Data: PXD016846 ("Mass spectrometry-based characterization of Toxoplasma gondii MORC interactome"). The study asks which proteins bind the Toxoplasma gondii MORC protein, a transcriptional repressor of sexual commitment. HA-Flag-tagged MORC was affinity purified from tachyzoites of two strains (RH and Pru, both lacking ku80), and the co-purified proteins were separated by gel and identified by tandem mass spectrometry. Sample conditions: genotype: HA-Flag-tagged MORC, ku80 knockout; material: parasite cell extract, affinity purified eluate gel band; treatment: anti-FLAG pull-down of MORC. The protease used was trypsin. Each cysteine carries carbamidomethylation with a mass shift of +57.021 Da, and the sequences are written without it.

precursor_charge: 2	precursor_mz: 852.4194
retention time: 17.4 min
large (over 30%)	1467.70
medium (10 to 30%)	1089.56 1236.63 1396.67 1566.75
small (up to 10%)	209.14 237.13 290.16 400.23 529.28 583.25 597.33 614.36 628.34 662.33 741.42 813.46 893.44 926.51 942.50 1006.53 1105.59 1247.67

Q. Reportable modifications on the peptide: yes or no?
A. No, nothing to report.

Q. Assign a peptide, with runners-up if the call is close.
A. HVACFFEAQPLTQR, 99%

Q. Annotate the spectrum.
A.
mz,ion
209.14,a2
237.13,b2
290.16,b3-H2O
597.33,y5-NH3
614.36,y5
813.46,y7
942.50,y8
1089.56,y9
1236.63,y10
1396.67,y11
1467.70,y12

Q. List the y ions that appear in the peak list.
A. y5, y7, y8, y9, y10, y11 and y12.